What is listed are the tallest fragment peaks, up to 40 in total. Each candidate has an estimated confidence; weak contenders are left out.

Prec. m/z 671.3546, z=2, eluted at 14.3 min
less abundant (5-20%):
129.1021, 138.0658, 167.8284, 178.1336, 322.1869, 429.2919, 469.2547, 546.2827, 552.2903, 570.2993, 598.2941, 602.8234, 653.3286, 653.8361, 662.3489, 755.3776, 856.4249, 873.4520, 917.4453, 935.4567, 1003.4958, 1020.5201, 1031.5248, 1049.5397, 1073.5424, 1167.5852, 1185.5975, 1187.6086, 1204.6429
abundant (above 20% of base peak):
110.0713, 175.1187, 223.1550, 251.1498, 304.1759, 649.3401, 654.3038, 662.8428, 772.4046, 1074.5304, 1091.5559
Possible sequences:
1. HIAFTPESQRR (0.99)
Error: -0.2 ppm; Explained intensity: 80%; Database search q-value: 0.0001; From protein: Serine/threonine-protein phosphatase 6 regulatory subunit 3 (PPP6R3, Q5H9R7); Position in protein: 627-637; Taxon: Homo sapiens; Observed mass: 1340.695 Da; Stretches of unproven order: P6-R10
Identified fragments: 110.0713 -> immonium H | 175.1187 -> y1 | 223.1550 -> a2 | 251.1498 -> b2 | 304.1759 -> b3-H2O | 322.1869 -> b3 | 469.2547 -> b4 | 546.2827 -> y9²⁺ | 552.2903 -> b5-H2O | 570.2993 -> b5 | 598.2941 -> int PESQR | 602.8234 -> y10²⁺ | 649.3401 -> b6-H2O | 662.3489 -> precursor-H2O²⁺ | 662.8428 -> precursor-NH3²⁺ | 755.3776 -> y6-NH3 | 772.4046 -> y6 | 856.4249 -> y7-NH3 | 873.4520 -> y7 | 1003.4958 -> y8-NH3 | 1020.5201 -> y8 | 1073.5424 -> y9-H2O | 1074.5304 -> y9-NH3 | 1091.5559 -> y9 | 1167.5852 -> b10 | 1187.6086 -> y10-NH3 | 1204.6429 -> y10

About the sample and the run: Sample: Homo sapiens. Tissue homogenized, TCA precipitated, reduced/alkylated, Lys-C/trypsin in-solution digest, C18 SepPak desalting, high-pH reversed-phase prefractionation into 12 fractions; nano-LC C18 1 h gradient, Q Exactive HF, positive ESI, data-dependent Top12 HCD. Conditions of this sample: material: right atrium biopsy; clinical group: mitral valve regurgitation; fraction: 12. For digestion, trypsin was used. Which fragmentation method? HCD.